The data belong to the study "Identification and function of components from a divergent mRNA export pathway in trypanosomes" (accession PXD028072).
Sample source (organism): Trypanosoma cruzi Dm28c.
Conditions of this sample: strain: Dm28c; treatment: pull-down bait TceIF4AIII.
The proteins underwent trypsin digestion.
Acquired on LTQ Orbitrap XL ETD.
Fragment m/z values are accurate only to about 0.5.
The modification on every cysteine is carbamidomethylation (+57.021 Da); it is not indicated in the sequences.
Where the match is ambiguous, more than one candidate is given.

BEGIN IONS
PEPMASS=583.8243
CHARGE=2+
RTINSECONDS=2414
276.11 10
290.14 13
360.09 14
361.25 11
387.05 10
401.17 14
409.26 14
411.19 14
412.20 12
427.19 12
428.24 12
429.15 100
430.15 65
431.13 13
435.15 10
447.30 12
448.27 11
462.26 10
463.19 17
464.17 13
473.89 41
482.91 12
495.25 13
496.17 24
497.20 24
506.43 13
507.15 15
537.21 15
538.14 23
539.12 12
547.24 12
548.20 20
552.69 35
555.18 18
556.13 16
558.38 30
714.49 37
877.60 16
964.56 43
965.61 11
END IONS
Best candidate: TTSYGVGQIIK (90%)
Chemical formula: C52H87N13O17; Intensity explained: 21%; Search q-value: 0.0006; Protein match: Glycerate kinase (TCDM_06036, V5AXK4); Organism: Trypanosoma cruzi; Neutral mass: 1165.634 Da
What each peak is:
558.38: y5
714.49: y7
877.60: y8
964.56: y9
482.91: y9++
290.14: b3
435.15: b4-H2O
965.61: y9 13C